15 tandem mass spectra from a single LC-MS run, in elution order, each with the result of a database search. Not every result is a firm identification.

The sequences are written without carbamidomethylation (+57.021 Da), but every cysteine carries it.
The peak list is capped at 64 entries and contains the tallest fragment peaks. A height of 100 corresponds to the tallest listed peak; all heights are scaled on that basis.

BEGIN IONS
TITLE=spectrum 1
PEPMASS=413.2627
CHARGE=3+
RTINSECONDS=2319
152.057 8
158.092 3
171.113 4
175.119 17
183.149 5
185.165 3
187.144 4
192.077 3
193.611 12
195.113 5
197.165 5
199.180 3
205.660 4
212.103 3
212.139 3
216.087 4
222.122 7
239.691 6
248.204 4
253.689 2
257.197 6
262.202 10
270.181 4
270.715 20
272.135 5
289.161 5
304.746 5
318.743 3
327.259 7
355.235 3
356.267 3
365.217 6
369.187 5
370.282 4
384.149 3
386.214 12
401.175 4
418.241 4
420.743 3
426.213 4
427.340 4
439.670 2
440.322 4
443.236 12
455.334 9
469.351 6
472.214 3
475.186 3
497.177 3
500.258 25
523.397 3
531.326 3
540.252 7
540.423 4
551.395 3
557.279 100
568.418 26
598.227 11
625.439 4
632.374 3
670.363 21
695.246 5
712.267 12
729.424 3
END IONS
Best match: KKVVILGGGPNR
Confidence in the match: 99%
Modifications: none; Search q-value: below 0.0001
Explained peaks: y1 (175.119), y2 (289.161), y3 (386.214), y3++ (193.611), y4 (443.236), y4++ (222.122), y5 (500.258), y6 (557.279), y7 (670.363), b2 (257.197), b3 (356.267), b4 (455.334), b5 (568.418), y1-NH3 (158.092), y2-NH3 (272.135), y3-NH3 (369.187), y4-NH3 (426.213), y6-NH3 (540.252), b5-NH3 (551.395), a4 (427.340), a5 (540.423), int(LG) (171.113), int(PN) (212.103), int(KVVI) (440.322)

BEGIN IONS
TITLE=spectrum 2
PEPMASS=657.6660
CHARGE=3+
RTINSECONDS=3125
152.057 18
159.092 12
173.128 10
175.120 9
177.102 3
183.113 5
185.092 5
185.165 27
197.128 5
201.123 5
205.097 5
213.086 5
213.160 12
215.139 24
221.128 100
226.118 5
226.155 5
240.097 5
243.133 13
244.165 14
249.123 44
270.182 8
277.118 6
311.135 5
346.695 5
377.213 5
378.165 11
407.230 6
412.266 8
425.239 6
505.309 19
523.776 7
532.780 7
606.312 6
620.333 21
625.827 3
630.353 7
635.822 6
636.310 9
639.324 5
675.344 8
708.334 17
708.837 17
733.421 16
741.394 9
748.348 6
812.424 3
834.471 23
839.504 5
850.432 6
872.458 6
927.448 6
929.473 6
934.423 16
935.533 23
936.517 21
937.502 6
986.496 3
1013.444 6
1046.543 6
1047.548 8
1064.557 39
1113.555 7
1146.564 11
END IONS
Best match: EILSIGSGGGGGGGGGGASGGGKPK
Confidence in the match: 90%
Modifications: none; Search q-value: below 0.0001
Explained peaks: y2 (244.165), y7 (630.353), y11 (872.458), y12 (929.473), y13 (986.496), y18++ (636.310), y20++ (708.334), b2 (243.133), y2-H2O (226.155), y9-NH3 (741.394), b4-H2O (425.239), a2 (215.139), y20++ isotope (708.837)
Another precursor seems to contribute: TFETTLDTTRK [z=2] - b2 (249.123), b3 (378.165), y4 (505.309), y5 (620.333), y6 (733.421), y7 (834.471), y9 (1064.557)

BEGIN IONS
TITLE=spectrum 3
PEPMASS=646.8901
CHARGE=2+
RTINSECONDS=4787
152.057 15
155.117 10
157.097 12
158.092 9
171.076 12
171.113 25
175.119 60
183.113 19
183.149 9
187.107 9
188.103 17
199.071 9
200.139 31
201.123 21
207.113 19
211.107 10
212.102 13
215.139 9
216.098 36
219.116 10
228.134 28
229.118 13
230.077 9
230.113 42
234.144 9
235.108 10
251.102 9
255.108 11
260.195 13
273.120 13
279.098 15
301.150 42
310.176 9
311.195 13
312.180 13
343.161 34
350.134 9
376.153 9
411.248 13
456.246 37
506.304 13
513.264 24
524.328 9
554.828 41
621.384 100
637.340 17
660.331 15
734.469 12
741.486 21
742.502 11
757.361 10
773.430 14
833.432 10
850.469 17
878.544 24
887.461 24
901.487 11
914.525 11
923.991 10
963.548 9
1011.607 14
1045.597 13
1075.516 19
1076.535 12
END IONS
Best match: GVADVKAPGIIPR
Confidence in the match: 45%
Next best: TQAIHGPLTLLK selected as M+1 (10%); none of these (45%)
More than one sequence is compatible with the scan.
Explained peaks for the first candidate: y1 (175.119), b2 (157.097), b3 (228.134), b4 (343.161), y1-NH3 (158.092), y10-H2O++ (524.328), b7-H2O++ (312.180), a3 (200.139)
Another precursor seems to contribute: LNDIM(ox)VENGGM(ox)IPLVHR [z=3] - y3 (411.248), b4 (456.246), y5 (621.384), y6 (734.469)

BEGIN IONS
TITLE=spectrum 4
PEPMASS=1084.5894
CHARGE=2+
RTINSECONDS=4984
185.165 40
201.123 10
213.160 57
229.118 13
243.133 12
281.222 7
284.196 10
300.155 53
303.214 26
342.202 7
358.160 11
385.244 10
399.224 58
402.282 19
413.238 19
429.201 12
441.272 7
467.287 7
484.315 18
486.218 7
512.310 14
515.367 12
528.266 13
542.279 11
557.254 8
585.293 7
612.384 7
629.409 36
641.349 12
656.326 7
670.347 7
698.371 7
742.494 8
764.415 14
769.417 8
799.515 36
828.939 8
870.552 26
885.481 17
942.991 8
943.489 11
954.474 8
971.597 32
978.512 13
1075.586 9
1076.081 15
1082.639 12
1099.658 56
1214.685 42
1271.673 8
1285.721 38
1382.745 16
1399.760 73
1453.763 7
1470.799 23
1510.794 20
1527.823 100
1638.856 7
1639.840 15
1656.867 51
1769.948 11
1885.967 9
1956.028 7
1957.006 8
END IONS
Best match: VLADLEGANADQTAGINIVRK
Confidence in the match: 99%
Modifications: none; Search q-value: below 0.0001
Explained peaks: y2 (303.214), y3 (402.282), y4 (515.367), y5 (629.409), y6 (742.494), y7 (799.515), y8 (870.552), y9 (971.597), y10 (1099.658), y11 (1214.685), y12 (1285.721), y13 (1399.760), y14 (1470.799), y15 (1527.823), y15++ (764.415), y16 (1656.867), y16++ (828.939), y17 (1769.948), y17++ (885.481), y18++ (942.991), y19 (1956.028), y19++ (978.512), b2 (213.160), b3 (284.196), b4 (399.224), b5 (512.310), b6 (641.349), b7 (698.371), y5-NH3 (612.384), y10-NH3 (1082.639), y13-NH3 (1382.745), y14-NH3 (1453.763), y15-NH3 (1510.794), y16-H2O (1638.856), y16-NH3 (1639.840), a2 (185.165), a5 (484.315), precursor-H2O++ (1075.586), precursor-NH3++ (1076.081), int(DL-CO) (201.123), int(DL) (229.118), int(LE) (243.133), int(LAD) (300.155), int(DLE) (358.160), int(LADL) (413.238), int(ADLE) (429.201), y18++ isotope (943.489)

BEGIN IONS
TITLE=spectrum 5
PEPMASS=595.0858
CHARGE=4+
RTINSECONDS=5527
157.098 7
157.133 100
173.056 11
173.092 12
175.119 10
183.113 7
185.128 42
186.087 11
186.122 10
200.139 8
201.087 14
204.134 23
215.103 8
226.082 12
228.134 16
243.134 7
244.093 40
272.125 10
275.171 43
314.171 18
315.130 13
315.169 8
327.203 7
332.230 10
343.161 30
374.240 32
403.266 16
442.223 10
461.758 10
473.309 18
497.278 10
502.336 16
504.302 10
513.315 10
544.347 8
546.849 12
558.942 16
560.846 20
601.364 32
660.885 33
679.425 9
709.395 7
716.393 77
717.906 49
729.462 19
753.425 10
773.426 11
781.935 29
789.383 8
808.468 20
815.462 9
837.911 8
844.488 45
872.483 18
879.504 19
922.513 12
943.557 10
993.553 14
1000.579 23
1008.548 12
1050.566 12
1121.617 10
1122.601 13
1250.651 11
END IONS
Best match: KAIEAPLRQIAENAGVDGAVVAGK
Confidence in the match: 99%
Modifications: none; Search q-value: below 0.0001
Explained peaks: y2 (204.134), y3 (275.171), y4 (374.240), y5 (473.309), y6 (544.347), y7 (601.364), y8 (716.393), y9 (815.462), y10 (872.483), b2 (200.139), b9++ (504.302), b10++ (560.846), b12++ (660.885), b13++ (717.906), b14++ (753.425), b15++ (781.935), y2-H2O (186.122), b2-NH3 (183.113), b13-NH3++ (709.395), b15-NH3++ (773.426), int(AGV) (228.134), int(DGA) (244.093), int(GVD) (272.125), int(AIE) (314.171), int(AEN) (315.130), int(GAVV) (327.203), int(AGVD) (343.161), int(PLRQIA) (679.425)

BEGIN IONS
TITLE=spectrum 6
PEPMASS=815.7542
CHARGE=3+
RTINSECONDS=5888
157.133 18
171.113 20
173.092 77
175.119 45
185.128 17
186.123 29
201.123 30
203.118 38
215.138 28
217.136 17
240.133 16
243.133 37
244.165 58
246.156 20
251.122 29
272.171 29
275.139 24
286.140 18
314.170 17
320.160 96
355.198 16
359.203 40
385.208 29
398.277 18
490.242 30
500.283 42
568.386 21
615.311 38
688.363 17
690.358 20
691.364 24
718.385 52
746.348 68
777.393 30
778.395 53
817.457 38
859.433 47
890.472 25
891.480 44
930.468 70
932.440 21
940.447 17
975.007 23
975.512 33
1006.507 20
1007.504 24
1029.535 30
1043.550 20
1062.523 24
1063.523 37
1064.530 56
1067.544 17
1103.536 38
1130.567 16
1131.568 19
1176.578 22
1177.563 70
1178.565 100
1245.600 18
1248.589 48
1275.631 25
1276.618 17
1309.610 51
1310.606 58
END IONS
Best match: GKVIGIDLGTTNSCVAIMDGAQPK
Confidence in the match: 90%
Modifications: only the fixed ones; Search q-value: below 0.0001
Explained peaks: y2 (244.165), y5 (500.283), y6 (615.311), y7 (746.348), y8 (859.433), y9 (930.468), y10 (1029.535), y12 (1276.618), y22++ (1130.567), b2 (186.123), b4 (398.277), b6 (568.386), y3-NH3 (355.198), int(GID) (286.140)

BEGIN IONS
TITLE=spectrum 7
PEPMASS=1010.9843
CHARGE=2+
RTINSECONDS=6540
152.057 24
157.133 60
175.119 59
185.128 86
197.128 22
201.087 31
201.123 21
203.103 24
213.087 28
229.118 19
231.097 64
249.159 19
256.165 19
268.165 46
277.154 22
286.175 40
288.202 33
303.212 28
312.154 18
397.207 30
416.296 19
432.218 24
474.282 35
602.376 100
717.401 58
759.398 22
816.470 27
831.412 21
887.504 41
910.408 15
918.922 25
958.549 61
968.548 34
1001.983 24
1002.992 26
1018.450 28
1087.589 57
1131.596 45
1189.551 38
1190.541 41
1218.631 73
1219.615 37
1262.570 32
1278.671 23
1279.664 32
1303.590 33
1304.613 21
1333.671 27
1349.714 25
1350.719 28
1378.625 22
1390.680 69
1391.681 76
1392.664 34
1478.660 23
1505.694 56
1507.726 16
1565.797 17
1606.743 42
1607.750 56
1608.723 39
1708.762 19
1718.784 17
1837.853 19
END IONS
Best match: unassigned

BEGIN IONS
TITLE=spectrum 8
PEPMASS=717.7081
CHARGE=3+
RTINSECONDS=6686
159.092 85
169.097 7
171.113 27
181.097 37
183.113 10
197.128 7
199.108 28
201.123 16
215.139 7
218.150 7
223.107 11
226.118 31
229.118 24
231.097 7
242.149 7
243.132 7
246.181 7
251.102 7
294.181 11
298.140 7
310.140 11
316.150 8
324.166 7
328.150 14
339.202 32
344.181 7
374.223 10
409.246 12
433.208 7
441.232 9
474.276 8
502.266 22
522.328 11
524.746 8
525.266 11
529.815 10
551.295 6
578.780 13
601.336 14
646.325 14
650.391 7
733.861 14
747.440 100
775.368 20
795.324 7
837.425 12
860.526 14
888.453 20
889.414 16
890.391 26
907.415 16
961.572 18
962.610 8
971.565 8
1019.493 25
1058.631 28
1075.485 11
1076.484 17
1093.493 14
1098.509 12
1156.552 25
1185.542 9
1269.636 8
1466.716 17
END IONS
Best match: QGIKDYSDWPTIPQLYVK
Confidence in the match: 99%
Modifications: none; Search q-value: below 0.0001
Explained peaks: y2 (246.181), y3 (409.246), y4 (522.328), y5 (650.391), y6 (747.440), y6++ (374.223), y7 (860.526), y8 (961.572), y9 (1058.631), y9++ (529.815), b8 (907.415), b9 (1093.493), b5-NH3 (525.266), b7-NH3 (775.368), b8-NH3 (890.391), b9-H2O (1075.485), int(GI) (171.113), int(PT-H2O) (181.097), int(TI-H2O) (197.128), int(PT) (199.108), int(TI) (215.139), int(YS-CO) (223.107), int(PQ) (226.118), int(QL) (242.149), int(YS) (251.102), int(IPQ) (339.202), int(PQLY) (502.266), int(PQLYV) (601.336), W immonium (159.092)

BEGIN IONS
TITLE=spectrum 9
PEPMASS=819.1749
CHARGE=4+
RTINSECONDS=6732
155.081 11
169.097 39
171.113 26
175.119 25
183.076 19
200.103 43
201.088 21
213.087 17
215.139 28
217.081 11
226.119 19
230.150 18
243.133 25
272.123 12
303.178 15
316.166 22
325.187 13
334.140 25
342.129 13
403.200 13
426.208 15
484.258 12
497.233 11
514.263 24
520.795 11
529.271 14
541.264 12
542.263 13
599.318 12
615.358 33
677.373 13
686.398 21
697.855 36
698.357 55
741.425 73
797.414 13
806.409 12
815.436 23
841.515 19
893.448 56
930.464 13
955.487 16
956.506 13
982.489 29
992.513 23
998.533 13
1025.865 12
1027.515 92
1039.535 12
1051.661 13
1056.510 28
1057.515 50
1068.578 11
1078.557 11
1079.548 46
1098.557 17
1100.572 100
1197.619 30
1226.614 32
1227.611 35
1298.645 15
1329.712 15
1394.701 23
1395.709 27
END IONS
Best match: AQVQDRVTGLELGADDYITKPFDPAEVVAR
Confidence in the match: 90%
Modifications: none; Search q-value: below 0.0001
Explained peaks: y1 (175.119), y7 (741.425), y10 (1100.572), y12 (1329.712), y18++ (982.489), y27+++ (992.513), b2 (200.103), b5 (542.263), b6 (698.357), b9 (955.487), b10 (1068.578), b11 (1197.619), b11++ (599.318), b2-NH3 (183.076), b20-H2O++ (1078.557), a5 (514.263)
Another precursor seems to contribute: TDPQVGDWLAAAEAPDEAGAAQLR [z=3] - b2 (217.081), b5 (541.264), y6 (615.358), y7 (686.398), y8 (815.436), y9 (930.464), y10 (1027.515), y11 (1098.557)

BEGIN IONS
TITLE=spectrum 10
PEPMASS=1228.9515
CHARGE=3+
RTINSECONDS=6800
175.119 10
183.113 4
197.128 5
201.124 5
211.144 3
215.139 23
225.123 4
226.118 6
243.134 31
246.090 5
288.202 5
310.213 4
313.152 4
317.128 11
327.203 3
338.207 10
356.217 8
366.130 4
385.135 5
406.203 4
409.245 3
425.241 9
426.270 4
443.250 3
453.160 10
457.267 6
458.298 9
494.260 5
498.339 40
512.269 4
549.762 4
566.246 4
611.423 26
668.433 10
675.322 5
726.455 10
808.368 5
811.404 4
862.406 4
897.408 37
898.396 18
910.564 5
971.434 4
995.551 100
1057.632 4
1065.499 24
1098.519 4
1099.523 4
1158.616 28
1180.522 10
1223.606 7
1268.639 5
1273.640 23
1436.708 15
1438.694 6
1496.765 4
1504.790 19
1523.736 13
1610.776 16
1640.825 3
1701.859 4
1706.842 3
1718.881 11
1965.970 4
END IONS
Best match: AASRPVNDSAEVAQVGTISANGESEIGRQIAEAMQK
Confidence in the match: 60%
Next best: none of these (40%)
Explained peaks: b8 (811.404), b8++ (406.203), b11 (1098.519), b11++ (549.762), b13 (1268.639), b11 isotope (1099.523)

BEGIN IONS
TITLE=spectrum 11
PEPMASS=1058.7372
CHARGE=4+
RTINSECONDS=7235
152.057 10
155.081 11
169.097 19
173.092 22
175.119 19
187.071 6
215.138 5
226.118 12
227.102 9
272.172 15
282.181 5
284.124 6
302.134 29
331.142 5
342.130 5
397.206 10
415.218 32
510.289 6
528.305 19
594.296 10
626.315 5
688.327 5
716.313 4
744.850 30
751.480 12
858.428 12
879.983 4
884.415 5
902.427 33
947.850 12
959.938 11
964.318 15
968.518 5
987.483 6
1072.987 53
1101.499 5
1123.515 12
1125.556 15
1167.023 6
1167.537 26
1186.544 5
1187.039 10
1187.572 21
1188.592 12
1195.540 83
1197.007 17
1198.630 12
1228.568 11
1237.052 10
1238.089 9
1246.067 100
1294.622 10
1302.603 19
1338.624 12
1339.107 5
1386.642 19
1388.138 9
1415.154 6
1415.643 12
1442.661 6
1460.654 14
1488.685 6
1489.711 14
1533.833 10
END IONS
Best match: TAELLCGLETGEEGPAITGSTPEDLSDWDEQTSWGPARR
Confidence in the match: 99%
Modifications: only the fixed ones; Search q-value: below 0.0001
Explained peaks: y1 (175.119), y10 (1187.572), y10++ (594.296), y11 (1302.603), y12 (1488.685), y12++ (744.850), y15++ (902.427), y16++ (959.938), y18++ (1072.987), y19++ (1123.515), y20++ (1167.023), y21++ (1195.540), y22++ (1246.067), y25++ (1386.642), y26++ (1415.154), b2 (173.092), b3 (302.134), b4 (415.218), b5 (528.305), b6 (688.327), b8 (858.428), b9 (987.483), b14 (1460.654), y21-H2O++ (1186.544), y21-NH3++ (1187.039), y22-H2O++ (1237.052), b2-H2O (155.081), b3-H2O (284.124), b4-H2O (397.206), b5-H2O (510.289), b14-H2O (1442.661), int(PA) (169.097), int(GE) (187.071), int(IT) (215.138), int(GPA) (226.118), int(PE) (227.102), int(PAI) (282.181), int(LCG) (331.142), int(PED) (342.130)

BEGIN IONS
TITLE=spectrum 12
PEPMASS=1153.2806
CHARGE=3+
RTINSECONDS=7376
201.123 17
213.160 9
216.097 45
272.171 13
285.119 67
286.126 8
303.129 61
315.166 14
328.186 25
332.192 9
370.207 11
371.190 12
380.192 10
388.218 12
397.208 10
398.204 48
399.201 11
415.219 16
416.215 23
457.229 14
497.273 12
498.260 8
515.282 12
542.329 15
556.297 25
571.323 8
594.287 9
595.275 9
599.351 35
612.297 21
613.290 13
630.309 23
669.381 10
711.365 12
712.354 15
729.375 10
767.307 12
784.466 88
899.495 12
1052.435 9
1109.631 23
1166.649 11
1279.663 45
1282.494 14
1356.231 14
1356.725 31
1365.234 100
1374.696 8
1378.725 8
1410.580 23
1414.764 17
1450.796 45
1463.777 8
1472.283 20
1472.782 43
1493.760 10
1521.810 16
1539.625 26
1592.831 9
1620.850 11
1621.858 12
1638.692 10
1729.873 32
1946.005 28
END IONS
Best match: TNSIVDVPQGDELLGRVVDGLGNPIDGKGPINAK
Confidence in the match: 90%
Modifications: none; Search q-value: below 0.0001
Explained peaks: y3 (332.192), y5 (542.329), y6 (599.351), y8 (784.466), y9 (899.495), y11 (1109.631), y15 (1450.796), y23++ (1166.649), y27++ (1365.234), y28++ (1414.764), y29++ (1472.283), y30++ (1521.810), y32++ (1621.858), b2 (216.097), b3 (303.129), b4 (416.215), b5 (515.282), b6 (630.309), b7 (729.375), b32++ (1620.850), y2-NH3 (201.123), y3-NH3 (315.166), y27-H2O++ (1356.231), y27-NH3++ (1356.725), y29-NH3++ (1463.777), b3-H2O (285.119), b4-H2O (398.204), b5-H2O (497.273), b5-NH3 (498.260), b6-H2O (612.297), b7-H2O (711.365), b7-NH3 (712.354), a4 (388.218), int(IV) (213.160), int(IVD) (328.186), int(VVDG) (371.190), int(SIVD) (415.219), y29++ isotope (1472.782)

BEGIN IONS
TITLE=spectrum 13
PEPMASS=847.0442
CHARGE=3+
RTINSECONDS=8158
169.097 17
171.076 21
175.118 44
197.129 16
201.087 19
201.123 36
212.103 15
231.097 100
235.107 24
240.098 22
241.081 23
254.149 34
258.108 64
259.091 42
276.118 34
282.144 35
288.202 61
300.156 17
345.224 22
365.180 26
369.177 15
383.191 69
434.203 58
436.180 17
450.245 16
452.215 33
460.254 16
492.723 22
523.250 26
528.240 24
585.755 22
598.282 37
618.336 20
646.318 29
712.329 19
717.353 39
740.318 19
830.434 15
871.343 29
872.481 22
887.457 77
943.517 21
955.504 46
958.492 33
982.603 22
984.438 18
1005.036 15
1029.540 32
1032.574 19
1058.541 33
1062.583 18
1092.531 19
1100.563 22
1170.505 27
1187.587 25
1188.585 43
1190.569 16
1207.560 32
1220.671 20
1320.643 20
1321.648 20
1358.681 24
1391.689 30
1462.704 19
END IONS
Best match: (pyro)-QAVTSAGMGCMAALDAERFLAEQE
Confidence in the match: 90%
Modifications: cyclisation to pyroglutamate on the N-terminus; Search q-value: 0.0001
Explained peaks: y2 (276.118), y9 (1092.531), y10 (1207.560), y11 (1320.643), y12 (1391.689), y13 (1462.704), b3 (282.144), b4 (383.191), b7 (598.282), y2-H2O (258.108), y2-NH3 (259.091), y22-NH3++ (1170.505), b4-H2O (365.180), b5-H2O (452.215), b6-H2O (523.250), a3 (254.149), int(ALD) (300.156), y11 isotope (1321.648)
Another precursor seems to contribute: FSVGLEDAGDLLADLR [z=2] - y1 (175.118), b2 (235.107), y2 (288.202), y8 (872.481), y9 (943.517), y10 (1058.541), y11 (1187.587)

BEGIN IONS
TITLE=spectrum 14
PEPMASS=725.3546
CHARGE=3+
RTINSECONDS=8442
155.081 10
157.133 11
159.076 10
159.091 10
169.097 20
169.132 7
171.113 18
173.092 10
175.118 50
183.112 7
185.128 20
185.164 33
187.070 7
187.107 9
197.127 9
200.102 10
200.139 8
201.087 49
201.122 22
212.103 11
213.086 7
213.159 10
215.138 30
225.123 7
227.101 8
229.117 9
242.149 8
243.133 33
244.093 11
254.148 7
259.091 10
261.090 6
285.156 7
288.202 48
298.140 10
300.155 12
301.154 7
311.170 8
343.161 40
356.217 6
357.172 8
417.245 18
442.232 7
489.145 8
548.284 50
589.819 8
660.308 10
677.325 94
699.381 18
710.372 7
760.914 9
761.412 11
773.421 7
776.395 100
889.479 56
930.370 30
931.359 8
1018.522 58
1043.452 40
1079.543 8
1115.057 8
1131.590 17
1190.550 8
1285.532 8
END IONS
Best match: VDQVDDEELLELVEMEIR
Confidence in the match: 99%
Modifications: none; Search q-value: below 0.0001
Explained peaks: y1 (175.118), y2 (288.202), y3 (417.245), y4 (548.284), y5 (677.325), y6 (776.395), y7 (889.479), y8 (1018.522), b3 (343.161), b4 (442.232), b8 (930.370), b9 (1043.452), y5-NH3 (660.308), a2 (187.107), int(LV-CO) (185.164), int(VE-CO) (201.122), int(LV) (213.159), int(EL-CO) (215.138), int(EL-H2O) (225.123), int(VE) (229.117), int(EL) (243.133), int(DQ) (244.093), int(EE) (259.091), int(EM) (261.090), int(ELL) (356.217), int(DDEE) (489.145)

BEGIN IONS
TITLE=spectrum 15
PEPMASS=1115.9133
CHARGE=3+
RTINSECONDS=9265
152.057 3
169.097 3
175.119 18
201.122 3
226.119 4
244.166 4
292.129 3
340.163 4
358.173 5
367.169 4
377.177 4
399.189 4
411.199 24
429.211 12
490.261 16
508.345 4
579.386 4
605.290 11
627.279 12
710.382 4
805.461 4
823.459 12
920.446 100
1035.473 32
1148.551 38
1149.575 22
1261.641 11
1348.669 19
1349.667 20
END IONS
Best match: GTGAAAPALILATAGDTDLGFLSLIDPAFDLSDR
Confidence in the match: 90%
Modifications: none; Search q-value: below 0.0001
Explained peaks: y1 (175.119), y3 (377.177), y4 (490.261), y5 (605.290), y8 (920.446), y9 (1035.473), y10 (1148.551), y11 (1261.641), y12 (1348.669), b5 (358.173), b6 (429.211), b9 (710.382), b10 (823.459), b5-H2O (340.163), b6-H2O (411.199), b10-H2O (805.461), int(AP) (169.097), int(LS) (201.122), int(PALIL) (508.345), int(PALILA) (579.386), y12 isotope (1349.667)

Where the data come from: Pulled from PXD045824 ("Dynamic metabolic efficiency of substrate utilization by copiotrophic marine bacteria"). Species in the dataset: Alteromonas macleodii and Ruegeria pomeroyi DSS-3. Conditions of this sample: strain: DSS-3; material: cells; medium: glucose + acetate. Cleavage enzyme: trypsin. The data come from Orbitrap Fusion.